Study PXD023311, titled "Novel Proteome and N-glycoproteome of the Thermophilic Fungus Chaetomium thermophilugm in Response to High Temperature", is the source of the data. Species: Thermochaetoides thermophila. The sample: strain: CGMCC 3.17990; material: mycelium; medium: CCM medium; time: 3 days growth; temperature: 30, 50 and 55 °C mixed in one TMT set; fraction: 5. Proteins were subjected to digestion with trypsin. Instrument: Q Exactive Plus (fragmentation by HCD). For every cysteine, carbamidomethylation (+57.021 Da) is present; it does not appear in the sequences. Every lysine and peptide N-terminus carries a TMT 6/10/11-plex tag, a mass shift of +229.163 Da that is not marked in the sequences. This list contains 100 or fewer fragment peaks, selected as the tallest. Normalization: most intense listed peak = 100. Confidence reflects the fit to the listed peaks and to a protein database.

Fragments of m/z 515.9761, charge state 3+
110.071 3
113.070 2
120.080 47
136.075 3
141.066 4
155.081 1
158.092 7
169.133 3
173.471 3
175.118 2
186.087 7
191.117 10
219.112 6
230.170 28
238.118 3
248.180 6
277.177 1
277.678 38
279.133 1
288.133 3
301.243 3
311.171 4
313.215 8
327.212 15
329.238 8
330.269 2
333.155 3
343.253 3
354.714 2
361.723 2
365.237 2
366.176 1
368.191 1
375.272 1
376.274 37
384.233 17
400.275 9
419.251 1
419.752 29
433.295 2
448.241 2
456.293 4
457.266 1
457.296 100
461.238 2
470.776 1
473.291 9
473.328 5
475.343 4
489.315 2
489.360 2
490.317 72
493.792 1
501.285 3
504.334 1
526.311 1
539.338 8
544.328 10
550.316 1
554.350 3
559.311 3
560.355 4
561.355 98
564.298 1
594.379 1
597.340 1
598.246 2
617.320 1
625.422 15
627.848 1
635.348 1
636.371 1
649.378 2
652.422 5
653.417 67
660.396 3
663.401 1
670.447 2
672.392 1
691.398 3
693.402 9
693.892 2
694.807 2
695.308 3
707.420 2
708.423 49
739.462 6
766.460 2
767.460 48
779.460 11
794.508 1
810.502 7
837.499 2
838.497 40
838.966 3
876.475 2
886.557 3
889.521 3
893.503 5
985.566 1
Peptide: VAGPVNAFANK [very high]
Calculated mass: 1544.9081 Da; Intensity explained: 73%; Backbone bonds with an ion: 10 of 10; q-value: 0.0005; From protein: Ysc84 actin-binding domain-containing protein (CTHT_0020290, G0S3A4); Measured neutral mass: 1544.906 Da; Residues the ladder does not order: none
Peak identities:
376.274,y1
490.317,y2
561.355,y3
708.423,y4
354.714,y4++
779.460,y5
893.503,y6
329.238,b1
400.275,b2
457.296,b3
554.350,b4
653.417,b5
767.460,b6
838.497,b7
985.566,b8
473.291,y2-NH3
544.328,y3-NH3
691.398,y4-NH3
876.475,y6-NH3
301.243,a1
625.422,a5
739.462,a6
810.502,a7
155.081,internal GP
158.092,internal NA-CO
186.087,internal NA
191.117,internal AF-CO
219.112,internal AF
311.171,internal PVN
333.155,internal NAF
368.191,internal GPVN
120.080,immonium F
230.170,whole tag